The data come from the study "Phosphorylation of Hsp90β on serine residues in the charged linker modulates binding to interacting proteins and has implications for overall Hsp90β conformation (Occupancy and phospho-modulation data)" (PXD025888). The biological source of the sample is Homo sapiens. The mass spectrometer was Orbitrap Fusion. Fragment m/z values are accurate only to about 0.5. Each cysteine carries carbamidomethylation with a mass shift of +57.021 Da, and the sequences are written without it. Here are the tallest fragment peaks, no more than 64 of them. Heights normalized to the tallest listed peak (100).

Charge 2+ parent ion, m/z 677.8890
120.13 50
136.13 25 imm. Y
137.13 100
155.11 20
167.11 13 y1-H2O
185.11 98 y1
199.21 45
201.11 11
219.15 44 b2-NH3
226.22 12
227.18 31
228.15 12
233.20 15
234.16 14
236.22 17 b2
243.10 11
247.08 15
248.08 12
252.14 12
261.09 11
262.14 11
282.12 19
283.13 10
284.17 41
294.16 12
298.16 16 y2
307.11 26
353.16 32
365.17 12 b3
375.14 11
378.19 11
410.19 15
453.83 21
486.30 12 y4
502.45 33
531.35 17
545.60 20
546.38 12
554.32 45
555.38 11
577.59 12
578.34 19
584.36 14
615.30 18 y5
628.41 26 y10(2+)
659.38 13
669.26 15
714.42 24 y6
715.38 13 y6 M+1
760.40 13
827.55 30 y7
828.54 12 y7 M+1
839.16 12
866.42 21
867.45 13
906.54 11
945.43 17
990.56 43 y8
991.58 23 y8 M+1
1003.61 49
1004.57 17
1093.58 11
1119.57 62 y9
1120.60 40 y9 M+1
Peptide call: VK(+8.01)EYLVETSLR(+10.01)
Estimated probability: 0.99
Alternative assignments: nothing close
Mods: a heavy SILAC label on K2 and a heavy SILAC label on R11
Precursor mass error: +0.9 ppm
Matched intensity: 36%
Backbone bonds with an ion: 9 of 10
Protein's organism: Homo sapiens
Measured neutral mass: 1353.763 Da